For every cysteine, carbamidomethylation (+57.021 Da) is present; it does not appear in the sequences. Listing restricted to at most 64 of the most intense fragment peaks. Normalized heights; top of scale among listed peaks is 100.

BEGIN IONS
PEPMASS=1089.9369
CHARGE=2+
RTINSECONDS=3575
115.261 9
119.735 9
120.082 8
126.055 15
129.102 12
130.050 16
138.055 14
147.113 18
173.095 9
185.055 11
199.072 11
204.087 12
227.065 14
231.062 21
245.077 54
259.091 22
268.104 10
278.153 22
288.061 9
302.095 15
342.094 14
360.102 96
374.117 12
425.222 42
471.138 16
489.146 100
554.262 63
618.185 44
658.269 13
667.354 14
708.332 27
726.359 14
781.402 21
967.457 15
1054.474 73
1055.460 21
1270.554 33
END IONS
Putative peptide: (ac)-SDDEEQYSESGENIEFMK (confidence 99%)
Modifications: acetylation on the N-terminus; Precursor mass error: +0.4 ppm; Cleavages seen: 14 of 17; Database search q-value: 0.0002; Protein match: Troponin T, skeletal muscle isoform X3 (411184, A0A7M7LPW7); Position in protein: 2-19; Organism: Apis mellifera
Ion assignments: immonium F 120.082, y1-H2O 129.102, b1 130.050, y1 147.113, b2-H2O 227.065, int DD 231.062, b2 245.077, int EE 259.091, y2 278.153, b3-H2O 342.094, b3 360.102, int DEE 374.117, y3 425.222, b4-H2O 471.138, b4 489.146, y4 554.262, b5 618.185, y5 667.354, y6 781.402, y8 967.457, y9 1054.474, y11 1270.554

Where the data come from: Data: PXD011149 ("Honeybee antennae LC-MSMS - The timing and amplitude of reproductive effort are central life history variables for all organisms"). The sample under study is from Apis mellifera. Enzymatic digestion was performed using trypsin. Instrument | Q Exactive.